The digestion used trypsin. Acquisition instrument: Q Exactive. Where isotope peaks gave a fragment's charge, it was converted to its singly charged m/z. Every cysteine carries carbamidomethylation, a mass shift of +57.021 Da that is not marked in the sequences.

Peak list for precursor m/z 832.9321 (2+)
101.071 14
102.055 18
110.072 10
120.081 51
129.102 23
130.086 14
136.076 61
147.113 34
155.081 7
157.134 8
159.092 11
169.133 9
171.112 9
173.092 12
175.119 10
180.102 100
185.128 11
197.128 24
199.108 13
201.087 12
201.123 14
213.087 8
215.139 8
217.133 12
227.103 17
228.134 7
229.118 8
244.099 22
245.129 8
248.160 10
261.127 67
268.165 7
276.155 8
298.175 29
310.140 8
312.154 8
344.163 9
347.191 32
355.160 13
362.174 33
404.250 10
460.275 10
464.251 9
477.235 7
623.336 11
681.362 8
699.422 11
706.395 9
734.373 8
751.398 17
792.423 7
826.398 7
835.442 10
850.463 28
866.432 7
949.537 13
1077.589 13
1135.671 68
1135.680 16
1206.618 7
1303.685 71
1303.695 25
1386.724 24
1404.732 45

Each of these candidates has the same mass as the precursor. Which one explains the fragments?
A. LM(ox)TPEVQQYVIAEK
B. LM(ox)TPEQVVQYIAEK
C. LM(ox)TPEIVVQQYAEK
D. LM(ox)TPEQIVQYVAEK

(B)

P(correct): 0.99
Fragment ions: 101.071 immonium Q; 102.055 immonium E; 129.102 y1-H2O; 130.086 y1-NH3; 136.076 immonium Y; 147.113 y1; 157.134 int IA-CO; 171.112 int TP-CO; 173.092 int AE-CO; 185.128 int IA; 197.128 b2-CH4SO; 199.108 int TP; 201.087 int AE; 227.103 int PE; 228.134 int QV; 261.127 b2; 276.155 y2; 298.175 b3-CH4SO; 344.163 b3-H2O; 347.191 y3; 355.160 int PEQ; 362.174 b3; 460.275 y4; 477.235 int YIAE; 623.336 y5; 734.373 y6-NH3; 751.398 y6; 850.463 y7; 949.537 y8; 1077.589 y9; 1206.618 y10; 1303.685 y11; 1386.724 y12-H2O; 1404.732 y12